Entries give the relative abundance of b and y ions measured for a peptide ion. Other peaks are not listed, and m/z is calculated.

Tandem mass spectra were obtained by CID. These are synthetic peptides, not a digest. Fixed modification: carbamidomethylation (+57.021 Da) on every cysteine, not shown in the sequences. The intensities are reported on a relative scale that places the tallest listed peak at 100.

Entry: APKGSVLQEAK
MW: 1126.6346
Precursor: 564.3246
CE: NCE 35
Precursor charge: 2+
|mass|height|annotation|
|---:|---:|---:|
|169.097|2|b2|
|218.150|7|y2|
|221.126|1|b5^2|
|297.192|5|b3|
|327.203|1|b7^2|
|344.205|1|y6^2|
|347.193|4|y3|
|354.214|3|b4|
|391.232|1|b8^2|
|416.232|1|y8^2|
|441.246|5|b5|
|455.753|3|b9^2|
|475.251|6|y4|
|480.280|100|y9^2|
|491.272|3|b10^2|
|528.806|45|y10^2|
|540.314|12|b6|
|588.335|7|y5|
|653.398|5|b7|
|687.404|4|y6|
|774.436|8|y7|
|781.457|5|b8|
|831.457|36|y8|
|910.499|8|b9|
|959.552|9|y9|
|981.536|11|b10|
|1056.605|1|y10|
//

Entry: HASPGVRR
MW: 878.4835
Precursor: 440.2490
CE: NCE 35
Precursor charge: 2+
|mass|height|annotation|
|---:|---:|---:|
|175.119|100|y1|
|197.098|5|b4^2|
|209.103|80|b2|
|244.159|8|y4^2|
|275.143|5|b6^2|
|292.685|5|y5^2|
|296.135|33|b3|
|331.220|8|y2|
|336.201|73|y6^2|
|353.193|15|b7^2|
|371.720|28|y7^2|
|393.188|8|b4|
|450.210|5|b5|
|487.310|14|y4|
|549.278|11|b6|
|584.363|62|y5|
|671.395|73|y6|
|705.379|72|b7|
|742.432|14|y7|
//

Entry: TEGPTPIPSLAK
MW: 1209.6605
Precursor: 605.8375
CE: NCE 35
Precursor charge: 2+
|mass|height|annotation|
|---:|---:|---:|
|218.150|2|y2|
|231.098|22|b2|
|288.119|7|b3|
|331.234|1|y3|
|363.231|2|y7^2|
|385.172|1|b4|
|413.755|3|y8^2|
|418.266|2|y4|
|462.282|16|y9^2|
|486.219|13|b5|
|490.792|57|y10^2|
|515.319|51|y5|
|555.314|2|y11^2|
|583.272|1|b6|
|628.403|3|y6|
|696.356|24|b7|
|725.456|70|y7|
|793.409|1|b8|
|826.503|5|y8|
|880.441|2|b9|
|923.556|23|y9|
|980.578|100|y10|
|993.525|4|b10|
|1064.562|9|b11|
|1109.620|1|y11|
//